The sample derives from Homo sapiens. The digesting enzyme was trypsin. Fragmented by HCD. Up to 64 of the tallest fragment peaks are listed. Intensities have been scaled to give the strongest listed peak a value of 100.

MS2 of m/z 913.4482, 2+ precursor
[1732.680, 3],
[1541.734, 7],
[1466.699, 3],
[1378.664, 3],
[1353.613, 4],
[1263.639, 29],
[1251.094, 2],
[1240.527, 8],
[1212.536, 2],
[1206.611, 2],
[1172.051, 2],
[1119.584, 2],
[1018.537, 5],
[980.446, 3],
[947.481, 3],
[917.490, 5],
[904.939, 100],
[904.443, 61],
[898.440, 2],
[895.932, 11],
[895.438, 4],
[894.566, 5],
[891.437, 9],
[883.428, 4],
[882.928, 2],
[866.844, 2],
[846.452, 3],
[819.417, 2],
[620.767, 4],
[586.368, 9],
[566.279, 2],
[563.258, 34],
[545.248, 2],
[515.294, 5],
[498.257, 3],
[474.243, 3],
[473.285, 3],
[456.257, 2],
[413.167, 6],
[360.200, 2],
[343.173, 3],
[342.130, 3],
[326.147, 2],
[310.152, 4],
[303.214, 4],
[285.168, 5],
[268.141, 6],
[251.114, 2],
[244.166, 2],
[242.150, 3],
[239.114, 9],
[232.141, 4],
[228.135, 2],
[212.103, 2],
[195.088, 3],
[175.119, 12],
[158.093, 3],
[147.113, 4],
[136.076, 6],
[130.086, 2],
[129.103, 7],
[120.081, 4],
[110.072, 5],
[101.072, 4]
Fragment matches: {"y1 +R": 175.12, "y2 +G": 232.14, "y3 +Q": 360.20, "y4 +L": 473.29, "y5 +I": 586.37, "y7 +ME": 846.45, "y8 +A": 917.49, "y9 +T": 1018.54, "y10 +T": 1119.58, "y11 +S": 1206.61, "y12 +G": 1263.64, "y13 +D": 1378.66, "y14 +Y": 1541.73, "b2 +QR": 285.17, "b4 +YD": 563.26, "b9": 980.45, "b11 +ME": 1240.53, "b11^2": 620.77, "b12 +I": 1353.61, "b13 +L": 1466.70, "y1-NH3": 158.09, "y3-NH3": 343.17, "y4-NH3": 456.26, "b2-NH3": 268.14, "b4-H2O": 545.25, "a1": 101.07, "a11": 1212.54, "precursor-H2O^2": 904.44, "precursor-NH3^2": 904.94, "internal LQ": 242.15, "imm(Y)": 136.08}
Putative peptide: QRYDGSTTAMEILQGR
Estimated probability: 99%
PTMs: none
Mass error: +1.6 ppm
From protein: WW domain-containing oxidoreductase (WWOX, Q9NZC7)
Residues whose order the peaks leave open: Q1-R2, M10-E11